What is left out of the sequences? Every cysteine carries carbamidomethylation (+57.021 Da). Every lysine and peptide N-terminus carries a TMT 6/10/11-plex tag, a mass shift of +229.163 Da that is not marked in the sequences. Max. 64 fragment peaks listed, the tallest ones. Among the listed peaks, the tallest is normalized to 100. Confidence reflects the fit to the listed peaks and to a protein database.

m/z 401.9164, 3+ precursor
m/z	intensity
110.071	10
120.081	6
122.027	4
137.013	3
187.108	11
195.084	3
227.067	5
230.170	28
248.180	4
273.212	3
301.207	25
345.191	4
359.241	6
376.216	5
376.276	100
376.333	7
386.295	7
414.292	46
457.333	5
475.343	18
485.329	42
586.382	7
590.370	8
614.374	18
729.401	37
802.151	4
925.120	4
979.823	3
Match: ALAEDVK
Probability: 99%
Next best: none in contention
PTMs: only the fixed ones
Monoisotopic mass: 1202.7276 Da
Share of listed intensity explained: 80%
Backbone bonds with an ion: 6 of 6
Source protein: Sulfhydryl oxidase 1 (QSOX1, O00391)
Residues: 82-88
Precursor neutral mass: 1202.727 Da
Residues whose order the peaks leave open: none
Matched peaks: 230.17 cleaved tag, 273.21 a1, 301.21 b1, 376.28 y1, 386.30 a2, 414.29 b2, 457.33 a3, 475.34 y2, 485.33 b3, 590.37 y3, 614.37 b4, 729.40 b5

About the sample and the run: Material from Homo sapiens was analysed. Experimental condition: material: vitreous humor. The protease used was trypsin. Acquired on Orbitrap Exploris 480 with HCD.